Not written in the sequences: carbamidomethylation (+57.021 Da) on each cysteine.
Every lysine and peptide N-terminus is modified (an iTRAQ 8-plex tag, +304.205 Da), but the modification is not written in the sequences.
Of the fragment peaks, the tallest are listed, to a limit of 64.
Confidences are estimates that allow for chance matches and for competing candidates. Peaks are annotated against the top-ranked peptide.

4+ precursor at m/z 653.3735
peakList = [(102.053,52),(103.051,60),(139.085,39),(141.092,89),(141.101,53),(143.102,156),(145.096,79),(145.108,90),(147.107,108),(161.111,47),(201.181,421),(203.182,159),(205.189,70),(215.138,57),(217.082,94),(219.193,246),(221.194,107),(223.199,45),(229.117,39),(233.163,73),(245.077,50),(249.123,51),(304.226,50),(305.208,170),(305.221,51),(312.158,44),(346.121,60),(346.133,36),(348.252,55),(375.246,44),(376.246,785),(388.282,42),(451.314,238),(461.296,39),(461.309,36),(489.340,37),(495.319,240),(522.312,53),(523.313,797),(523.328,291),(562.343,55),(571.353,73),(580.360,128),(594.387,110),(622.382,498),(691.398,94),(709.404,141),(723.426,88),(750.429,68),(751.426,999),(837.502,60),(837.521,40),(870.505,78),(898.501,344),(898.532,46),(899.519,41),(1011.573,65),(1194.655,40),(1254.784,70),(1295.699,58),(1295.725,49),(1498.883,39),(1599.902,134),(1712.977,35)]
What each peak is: y1 (451.314) | y2 (580.360) | y3 (709.404) | y4++ (571.353) | y5 (1254.784) | y7 (1498.883) | y8 (1599.902) | y9 (1712.977) | b1 (376.246) | b2 (523.313) | b3 (622.382) | b4 (751.426) | b5 (898.501) | b6 (1011.573) | y2-H2O (562.343) | y3-H2O (691.398) | a1 (348.252) | a2 (495.319) | a3 (594.387) | a4 (723.426) | a5 (870.505) | internal LT (215.138) | internal TD (217.082) | internal VE (229.117) | internal DE (245.077) | internal TDE (346.121) | imm(E) (102.053)
Peptide: AFVEFLTDEIKEEK [high]
Theoretical neutral mass: 2609.4720 Da
Precursor error: -2.7 ppm
Matched intensity: 63%
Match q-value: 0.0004
Species: Mus musculus
Measured neutral mass: 2609.465 Da

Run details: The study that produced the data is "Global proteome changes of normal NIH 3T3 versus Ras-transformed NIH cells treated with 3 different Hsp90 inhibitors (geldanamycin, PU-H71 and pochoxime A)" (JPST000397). Taxonomy: Mus musculus. Experimental condition: material: cultured fibroblast cells; time: 24 h treatment; medium: DMEM with 10% fetal bovine serum; mixed in run: normal NIH-3T3 and Ras-transformed NIH-3T3 cells treated with vehicle (DMSO), geldanamycin, PU-H71 or pochoxime A. Proteins were digested with trypsin. Analysis was carried out on TripleTOF 5600.